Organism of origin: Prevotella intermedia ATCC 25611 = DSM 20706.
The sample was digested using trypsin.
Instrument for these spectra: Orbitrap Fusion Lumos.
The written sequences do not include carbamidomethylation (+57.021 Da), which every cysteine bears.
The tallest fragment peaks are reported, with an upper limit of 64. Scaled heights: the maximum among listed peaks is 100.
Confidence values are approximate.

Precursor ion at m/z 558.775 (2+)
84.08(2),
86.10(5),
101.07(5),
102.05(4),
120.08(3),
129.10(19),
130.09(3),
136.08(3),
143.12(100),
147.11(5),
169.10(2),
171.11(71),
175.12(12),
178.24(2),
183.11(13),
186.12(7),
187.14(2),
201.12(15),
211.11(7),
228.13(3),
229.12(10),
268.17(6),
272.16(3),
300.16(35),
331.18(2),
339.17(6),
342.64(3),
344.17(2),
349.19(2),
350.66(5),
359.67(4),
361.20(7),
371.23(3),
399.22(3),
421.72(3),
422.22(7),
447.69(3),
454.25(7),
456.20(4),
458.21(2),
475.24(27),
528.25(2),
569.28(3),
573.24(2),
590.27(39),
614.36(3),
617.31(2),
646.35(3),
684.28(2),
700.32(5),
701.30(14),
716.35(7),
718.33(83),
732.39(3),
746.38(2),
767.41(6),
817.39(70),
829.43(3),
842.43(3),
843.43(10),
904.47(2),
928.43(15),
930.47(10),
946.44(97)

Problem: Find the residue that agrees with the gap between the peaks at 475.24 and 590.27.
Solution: The spacing of 115.03 matches aspartate (D), whose residue mass is 115.03.

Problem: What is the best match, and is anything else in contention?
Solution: AVEVQDNWR
Probability: 99%

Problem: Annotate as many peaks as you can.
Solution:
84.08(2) ?,
86.10(5) ?,
101.07(5) Imm-Q,
102.05(4) Imm-E,
120.08(3) ?,
129.10(19) ?,
130.09(3) ?,
136.08(3) ?,
143.12(100) a2,
147.11(5) ?,
169.10(2) ?,
171.11(71) b2,
175.12(12) y1,
178.24(2) ?,
183.11(13) ?,
186.12(7) ?,
187.14(2) ?,
201.12(15) int VE-CO,
211.11(7) int VE-H2O,
228.13(3) int VQ,
229.12(10) int VE,
268.17(6) ?,
272.16(3) a3,
300.16(35) b3,
331.18(2) ?,
339.17(6) ?,
342.64(3) ?,
344.17(2) y2-NH3,
349.19(2) ?,
350.66(5) y5-H2O 2+,
359.67(4) y5 2+,
361.20(7) y2,
371.23(3) a4,
399.22(3) b4,
421.72(3) ?,
422.22(7) ?,
447.69(3) ?,
454.25(7) ?,
456.20(4) ?,
458.21(2) y3-NH3,
475.24(27) y3,
528.25(2) ?,
569.28(3) ?,
573.24(2) y4-NH3,
590.27(39) y4,
614.36(3) ?,
617.31(2) ?,
646.35(3) ?,
684.28(2) ?,
700.32(5) y5-H2O,
701.30(14) y5-NH3,
716.35(7) ?,
718.33(83) y5,
732.39(3) ?,
746.38(2) ?,
767.41(6) ?,
817.39(70) y6,
829.43(3) ?,
842.43(3) ?,
843.43(10) ?,
904.47(2) ?,
928.43(15) y7-H2O,
930.47(10) ?,
946.44(97) y7

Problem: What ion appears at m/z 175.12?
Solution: m/z: 175.12 | Ion: y1 | Description: the last residue (R), charge 1+

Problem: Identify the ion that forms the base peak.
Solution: For m/z 143.12, the assignment is a2: the first 2 residues (AV), charge 1+, minus CO.

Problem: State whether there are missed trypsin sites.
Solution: No missed cleavages.

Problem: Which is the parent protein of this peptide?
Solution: Aminopeptidase (CTM62_00280, A0A2D3L420), residues 225 to 233; it is shared, with other genes numbering 5.